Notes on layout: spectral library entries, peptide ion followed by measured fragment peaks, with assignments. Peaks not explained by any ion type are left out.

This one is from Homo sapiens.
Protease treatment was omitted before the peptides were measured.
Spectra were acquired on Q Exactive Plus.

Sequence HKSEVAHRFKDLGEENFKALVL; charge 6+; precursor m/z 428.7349
110.07 (26) (Imm-H)
120.08 (14) (Imm-F)
132.10 (45) (y1)
248.15 (19) (b2-18)
266.16 (29) (b2)
482.24 (13) (b4)
588.63 (10) (b15(3+))
652.35 (10) (b6)
718.37 (25) (b18(3+))
882.45 (9) (b15(2+))
939.48 (13) (b16(2+))
1013.01 (12) (b17(2+))
1220.66 (13) (b10)
1335.70 (33) (b11)
1505.80 (11) (b13)
1877.95 (45) (b16)
2025.00 (43) (b17)
2197.15 (11) (y19-18)
2206.12 (58) (b19-18)
2224.13 (86) (b19)
2337.21 (100) (b20)
Certainty: near certain